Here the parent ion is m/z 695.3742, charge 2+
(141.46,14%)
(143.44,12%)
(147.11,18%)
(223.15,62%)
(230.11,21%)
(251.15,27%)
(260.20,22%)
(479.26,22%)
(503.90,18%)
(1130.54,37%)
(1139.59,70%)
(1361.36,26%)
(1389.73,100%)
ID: HLDIFEFLDLK
Confidence in the match: 90%
Elemental formula: C67H100N14O18 | Precursor error: -0.1 ppm | Explained intensity: 80% | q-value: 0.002
Explained peaks:
ion	m/z
y1	147.11
y2	260.20
y9	1139.59
b2	251.15
b4	479.26
b9	1130.54
a2	223.15
precursor	1389.73

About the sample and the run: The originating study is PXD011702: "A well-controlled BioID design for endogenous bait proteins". The sample was prepared from Homo sapiens. Sample conditions: strain: HCT116; material: cells; treatment: doxorubicin and biotin; dose: doxorubicin 1 µM; biotin 50 µM; time: 24 h; medium: McCoy's 5A with dialyzed FBS; extract: streptavidin enrichment of biotinylated proteins. Cleavage enzyme: trypsin. Mass spectrometer used: Q Exactive. These are deconvoluted peaks, so an ion of higher charge, the precursor included, can appear at its 1+ m/z.